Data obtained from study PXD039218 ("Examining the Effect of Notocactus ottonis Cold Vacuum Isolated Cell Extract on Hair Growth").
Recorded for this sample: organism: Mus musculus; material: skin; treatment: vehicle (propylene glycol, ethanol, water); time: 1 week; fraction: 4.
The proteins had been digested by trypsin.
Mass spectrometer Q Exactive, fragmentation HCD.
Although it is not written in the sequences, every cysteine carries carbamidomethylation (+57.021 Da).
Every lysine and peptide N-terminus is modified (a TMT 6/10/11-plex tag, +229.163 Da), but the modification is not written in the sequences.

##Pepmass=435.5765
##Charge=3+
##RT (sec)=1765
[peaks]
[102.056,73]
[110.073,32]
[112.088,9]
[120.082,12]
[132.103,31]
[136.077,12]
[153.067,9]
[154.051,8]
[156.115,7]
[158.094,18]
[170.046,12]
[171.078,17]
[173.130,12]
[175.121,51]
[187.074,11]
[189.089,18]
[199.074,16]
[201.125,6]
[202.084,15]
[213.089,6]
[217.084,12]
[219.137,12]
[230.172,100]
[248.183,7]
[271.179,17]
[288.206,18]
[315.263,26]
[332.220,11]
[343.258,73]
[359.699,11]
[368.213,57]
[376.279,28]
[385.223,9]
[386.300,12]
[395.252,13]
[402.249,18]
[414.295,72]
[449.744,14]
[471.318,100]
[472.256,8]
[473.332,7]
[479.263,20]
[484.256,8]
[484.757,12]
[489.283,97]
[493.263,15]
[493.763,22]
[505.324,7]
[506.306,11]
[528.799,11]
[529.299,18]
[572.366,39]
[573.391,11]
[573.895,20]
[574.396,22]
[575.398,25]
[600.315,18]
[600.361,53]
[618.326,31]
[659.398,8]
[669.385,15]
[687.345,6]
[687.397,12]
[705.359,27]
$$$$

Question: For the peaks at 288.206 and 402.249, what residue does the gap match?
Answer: Taking the difference yields 114.043, in agreement with asparagine (N), residue mass 114.043.

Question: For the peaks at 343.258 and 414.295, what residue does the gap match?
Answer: Gap 71.037: alanine (A), residue mass 71.037.

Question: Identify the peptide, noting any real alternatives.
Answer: LAGESESNLR (prob. 99%)

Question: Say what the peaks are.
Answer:
imm(E)	102.056
imm(R-NH3)	112.088
y1-NH3	158.094
y1	175.121
int(GE)	187.074
int(ES-CO)	189.089
int(ES-H2O)	199.074
int(SN)	202.084
int(ES)	217.084
cleaved tag	230.172
y2-NH3	271.179
y2	288.206
a1	315.263
b1	343.258
y3-NH3	385.223
a2	386.300
y3	402.249
b2	414.295
b3	471.318
y4-NH3	472.256
y4	489.283
a4	572.366
y5-H2O	600.315
b4	600.361
y5	618.326
a5	659.398
b5-H2O	669.385
y6-H2O	687.345
b5	687.397
y6	705.359

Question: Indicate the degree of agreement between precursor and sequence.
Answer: theoretical_mz=435.5718; error=+10.9 ppm.

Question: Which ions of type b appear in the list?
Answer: b1, b2, b3, b4 and b5.